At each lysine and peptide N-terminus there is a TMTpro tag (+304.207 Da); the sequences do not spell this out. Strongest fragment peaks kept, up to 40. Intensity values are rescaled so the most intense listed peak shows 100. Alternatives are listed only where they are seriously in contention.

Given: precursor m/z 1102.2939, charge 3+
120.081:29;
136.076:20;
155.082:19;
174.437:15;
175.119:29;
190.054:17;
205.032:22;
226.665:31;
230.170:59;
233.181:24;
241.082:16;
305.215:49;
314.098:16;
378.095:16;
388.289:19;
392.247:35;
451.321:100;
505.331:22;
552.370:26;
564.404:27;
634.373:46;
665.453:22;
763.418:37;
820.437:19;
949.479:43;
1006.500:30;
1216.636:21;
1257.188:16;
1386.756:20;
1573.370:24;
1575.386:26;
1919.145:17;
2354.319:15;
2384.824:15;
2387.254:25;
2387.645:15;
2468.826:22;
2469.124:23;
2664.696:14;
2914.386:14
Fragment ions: 451.321: y1 +K; 552.370: y2 +T; 665.453: y3 +I; 1919.145: y14; 392.247: b1 +S; 505.331: b2 +L; 634.373: b3 +E; 763.418: b4 +E; 820.437: b5 +G; 949.479: b6 +E; 1006.500: b7 +G; 1216.636: b9 +PI; 1386.756: b11 +AV; 155.082: int(GP); 305.215: cleaved tag
Proposed peptides:
- SLEEGEGPIAVIMTPTRELALQITK (99%)
Molecular formula: C134[13C]14H252N32[15N]4O45S
Calculated mass: 3303.8609 Da
Error: -0.3 ppm
Share of listed intensity explained: 48%
Cleavages seen: 12 of 24
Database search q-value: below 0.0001
Protein: Probable ATP-dependent RNA helicase DDX46 (DDX46, Q7L014)
Residues: 439-463
Species: Homo sapiens
Observed mass: 3303.860 Da
Order taken from the database: P8-I9, A10-V11, I12-Q22

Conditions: This sample is of Homo sapiens origin. Conditions of this sample: strain: LNCaP; material: nuclear lysate. Digestion enzyme: trypsin. MS2 spectra: HCD, acquired on Orbitrap Exploris 480.